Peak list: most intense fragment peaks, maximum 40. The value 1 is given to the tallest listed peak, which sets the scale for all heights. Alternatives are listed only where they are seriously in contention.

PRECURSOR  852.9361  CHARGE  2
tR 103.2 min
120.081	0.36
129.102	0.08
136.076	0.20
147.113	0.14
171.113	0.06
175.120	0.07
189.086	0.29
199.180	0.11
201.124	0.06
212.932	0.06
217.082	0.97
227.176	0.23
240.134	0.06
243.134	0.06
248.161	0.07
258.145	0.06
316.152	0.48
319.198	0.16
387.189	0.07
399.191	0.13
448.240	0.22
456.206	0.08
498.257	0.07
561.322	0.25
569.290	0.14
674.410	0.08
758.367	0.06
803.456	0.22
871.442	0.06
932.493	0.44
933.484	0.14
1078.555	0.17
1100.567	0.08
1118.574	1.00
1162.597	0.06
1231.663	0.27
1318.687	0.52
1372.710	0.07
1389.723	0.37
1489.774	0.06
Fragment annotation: 147.113: y1+, 248.161: y2+, 319.198: y3+, 448.240: y4+, 561.322: y5+, 674.410: y6+, 803.456: y7+, 932.493: y8+, 1118.574: y9+, 1231.663: y10+, 1318.687: y11+, 1389.723: y12+, 217.082: b2+, 316.152: b3+, 387.189: b4+, 129.102: y1-H2O+, 1100.567: y9-H2O+, 1372.710: y12-NH3+, 456.206: b5-H2O+, 569.290: b6-H2O+, 189.086: a2+, 171.113: int. VA, 199.180: int. LL-CO, 201.124: int. SL, 227.176: int. LL, 240.134: int. VAS-H2O, 243.134: int. EL, 258.145: int. VAS
Candidates: {"SEVASLWEELLEATK": "99%"}
Calculated mass: 1703.8618 Da | Error: -2.4 ppm | Share of listed intensity explained: 82% | Bond coverage: 13 of 14 | From protein: Spectrin alpha chain, erythrocytic 1 (SPTA1, P02549) | Protein positions: 663-677 | Precursor neutral mass: 1703.858 Da

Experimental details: The sample analysed here came from Homo sapiens. Experimental condition: material: lung tissue; clinical group: adjacent non-malignant lung tissue; method: nanoLC-MS/MS, Q Exactive Plus, data-dependent, label-free. The spectra were recorded with HCD fragmentation.